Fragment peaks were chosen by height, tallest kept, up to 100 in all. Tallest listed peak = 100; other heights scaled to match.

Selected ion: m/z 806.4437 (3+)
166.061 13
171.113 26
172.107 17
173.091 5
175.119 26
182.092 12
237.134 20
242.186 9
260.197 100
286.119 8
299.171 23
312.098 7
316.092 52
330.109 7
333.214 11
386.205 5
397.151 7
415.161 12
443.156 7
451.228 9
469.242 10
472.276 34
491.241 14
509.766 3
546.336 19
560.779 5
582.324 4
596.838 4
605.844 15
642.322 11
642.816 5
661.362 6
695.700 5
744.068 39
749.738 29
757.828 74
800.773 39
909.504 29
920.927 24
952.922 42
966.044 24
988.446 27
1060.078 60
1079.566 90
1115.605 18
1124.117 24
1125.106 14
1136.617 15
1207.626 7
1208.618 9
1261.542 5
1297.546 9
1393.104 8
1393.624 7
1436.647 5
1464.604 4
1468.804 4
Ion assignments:
* 260.197 = y2
* 472.276 = y4
* 605.844 = y10(2+)
* 909.504 = y15(2+)
* 966.044 = y16(2+)
* 1060.078 = y18(2+)
* 1124.117 = y19(2+)
* 749.738 = y19(3+)
* 171.113 = b2
* 299.171 = b3
* 386.205 = b4
* 1079.566 = b19(2+)
* 242.186 = y2-H2O
* 596.838 = y10-H2O(2+)
* 661.362 = y11-H2O(2+)
* 1115.605 = y19-NH3(2+)
* 469.242 = b5-H2O
* 582.324 = b6-H2O
* 800.773 = parent-NH3(3+)
* 237.134 = internal HV
Likeliest peptide: AVQSTINHVKEERPEKVPDLK (prob. 90%)
Modifications: none | Theoretical neutral mass: 2416.3074 Da | Mass error: +0.8 ppm | Share of listed intensity explained: 51% | Bonds covered: 8 of 20 | Source protein: E3 SUMO-protein ligase NSE2 (Nsmce2, Q91VT1) | Species: Mus musculus | Neutral mass: 2416.309 Da

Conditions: Species sampled: Mus musculus. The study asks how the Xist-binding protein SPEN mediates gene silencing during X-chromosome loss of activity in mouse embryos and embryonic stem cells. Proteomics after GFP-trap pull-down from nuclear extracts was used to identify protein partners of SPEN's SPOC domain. Conditions of this sample: material: nuclear extract; extract: GFP-trap immunoprecipitate. The digest was prepared with trypsin. Mass spectrometer Q Exactive HF-X, fragmentation HCD.